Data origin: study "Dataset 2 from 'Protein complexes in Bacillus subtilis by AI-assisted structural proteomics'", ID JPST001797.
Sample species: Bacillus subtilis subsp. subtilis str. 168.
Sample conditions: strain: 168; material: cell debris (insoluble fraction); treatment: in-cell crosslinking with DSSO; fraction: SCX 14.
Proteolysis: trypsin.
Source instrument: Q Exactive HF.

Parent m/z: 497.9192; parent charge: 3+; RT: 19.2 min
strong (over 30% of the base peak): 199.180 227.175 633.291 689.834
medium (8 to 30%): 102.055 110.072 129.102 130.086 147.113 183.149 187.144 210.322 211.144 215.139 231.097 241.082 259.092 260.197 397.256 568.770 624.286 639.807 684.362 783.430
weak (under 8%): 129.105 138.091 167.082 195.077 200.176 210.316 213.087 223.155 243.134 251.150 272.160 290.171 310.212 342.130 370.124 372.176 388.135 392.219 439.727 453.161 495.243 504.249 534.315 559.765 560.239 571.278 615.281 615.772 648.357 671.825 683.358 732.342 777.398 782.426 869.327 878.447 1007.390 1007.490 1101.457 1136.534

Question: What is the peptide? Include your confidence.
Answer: LLEEETENHHIK, very strong, 99%

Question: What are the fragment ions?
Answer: 102.055 [immonium E]; 110.072 [immonium H]; 129.102 [y1-H2O]; 130.086 [y1-NH3]; 147.113 [y1]; 199.180 [a2]; 213.087 [int ET-H2O]; 215.139 [int LE-CO]; 223.155 [int HI-CO]; 227.175 [b2]; 231.097 [int ET]; 241.082 [int EE-H2O]; 243.134 [int LE]; 251.150 [int HI]; 259.092 [int EE]; 260.197 [y2]; 370.124 [int EEE-H2O]; 372.176 [int LEE]; 388.135 [int EEE]; 397.256 [y3]; 439.727 [y7 2+]; 495.243 [y8-H2O 2+]; 504.249 [y8 2+]; 534.315 [y4]; 559.765 [y9-H2O 2+]; 568.770 [y9 2+]; 624.286 [y10-H2O 2+]; 633.291 [y10 2+]; 648.357 [y5]; 689.834 [y11 2+]; 777.398 [y6]; 878.447 [y7]; 1007.490 [y8]; 1136.534 [y9]